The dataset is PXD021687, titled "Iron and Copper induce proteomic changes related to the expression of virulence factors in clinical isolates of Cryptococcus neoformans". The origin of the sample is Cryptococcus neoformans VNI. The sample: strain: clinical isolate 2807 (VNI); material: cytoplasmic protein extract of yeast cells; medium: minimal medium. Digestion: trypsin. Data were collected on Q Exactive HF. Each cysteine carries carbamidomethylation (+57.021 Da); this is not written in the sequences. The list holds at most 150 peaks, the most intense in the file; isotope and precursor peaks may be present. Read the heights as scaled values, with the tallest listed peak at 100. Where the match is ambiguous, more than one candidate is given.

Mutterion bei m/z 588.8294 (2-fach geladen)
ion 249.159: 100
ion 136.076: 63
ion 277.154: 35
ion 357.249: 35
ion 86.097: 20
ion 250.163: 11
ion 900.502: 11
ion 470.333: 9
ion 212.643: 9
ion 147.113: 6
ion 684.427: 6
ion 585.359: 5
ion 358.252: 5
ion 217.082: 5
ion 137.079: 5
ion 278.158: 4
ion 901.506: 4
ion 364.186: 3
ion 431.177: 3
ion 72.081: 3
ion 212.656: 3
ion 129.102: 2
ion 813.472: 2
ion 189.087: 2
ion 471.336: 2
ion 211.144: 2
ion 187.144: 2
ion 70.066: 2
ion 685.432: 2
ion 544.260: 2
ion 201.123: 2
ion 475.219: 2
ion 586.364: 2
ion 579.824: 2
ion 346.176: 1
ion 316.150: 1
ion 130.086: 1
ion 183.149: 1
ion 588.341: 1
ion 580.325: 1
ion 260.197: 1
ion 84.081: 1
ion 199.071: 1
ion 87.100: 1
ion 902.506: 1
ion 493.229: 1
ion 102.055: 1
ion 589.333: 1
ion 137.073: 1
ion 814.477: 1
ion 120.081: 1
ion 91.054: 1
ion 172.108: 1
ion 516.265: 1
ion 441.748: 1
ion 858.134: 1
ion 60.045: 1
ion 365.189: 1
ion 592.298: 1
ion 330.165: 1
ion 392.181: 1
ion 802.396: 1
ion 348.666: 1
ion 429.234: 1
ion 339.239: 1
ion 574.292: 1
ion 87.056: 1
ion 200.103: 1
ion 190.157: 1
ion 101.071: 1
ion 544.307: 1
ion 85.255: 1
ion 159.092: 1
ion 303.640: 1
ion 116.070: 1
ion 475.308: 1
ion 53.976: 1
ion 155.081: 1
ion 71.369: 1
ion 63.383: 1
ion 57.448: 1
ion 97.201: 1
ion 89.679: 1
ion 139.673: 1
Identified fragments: a2 (249.159), Imm-Y (136.076), b2 (277.154), y3 (357.249), Imm-L/I (86.097), a2 isotope (250.163), y8 (900.502), y4 (470.333), y1 (147.113), y6 (684.427), y5 (585.359), y3 isotope (358.252), internal-SE (217.082), Imm-Y isotope (137.079), b2 isotope (278.158), y8 isotope (901.506), b3 (364.186), internal-SEVD (431.177), Imm-V (72.081), y1-H2O (129.102), y7 (813.472), internal-SE-CO (189.087), y4 isotope (471.336), internal-IP (211.144), Imm-P (70.066), y6 isotope (685.432), internal-LS (201.123), b4-H2O (475.219), y5 isotope (586.364), prec-H2O(2+) (579.824), b3-H2O (346.176), internal-SEV (316.150), y1-NH3 (130.086), internal-IP-CO (183.149), prec-H2O(2+) isotope (580.325), y2 (260.197), Imm-K-NH3 (84.081), internal-SE-H2O (199.071), Imm-L/I isotope (87.100), y8 2nd isotope (902.506), b4 (493.229), Imm-E (102.055), y7 isotope (814.477), y8-H2O(2+) (441.748), Imm-S (60.045), b3 isotope (365.189), b5 (592.298), internal-LSE (330.165), b7-H2O (802.396), internal-LSEV (429.234), y3-H2O (339.239), b5-H2O (574.292)
Peptide: YLSEVDIPIK - 99%
Monoisotopic mass: 1175.6438 Da | Mass error: +0.4 ppm | Bond coverage: 8 of 9 | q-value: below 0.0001 | From protein: Phosphomannomutase (CNAG_05351, J9VWB9) | Protein positions: 127-136 | Taxon: Cryptococcus neoformans | Observed mass: 1175.644 Da | Order not shown by the fragments: Y1-L2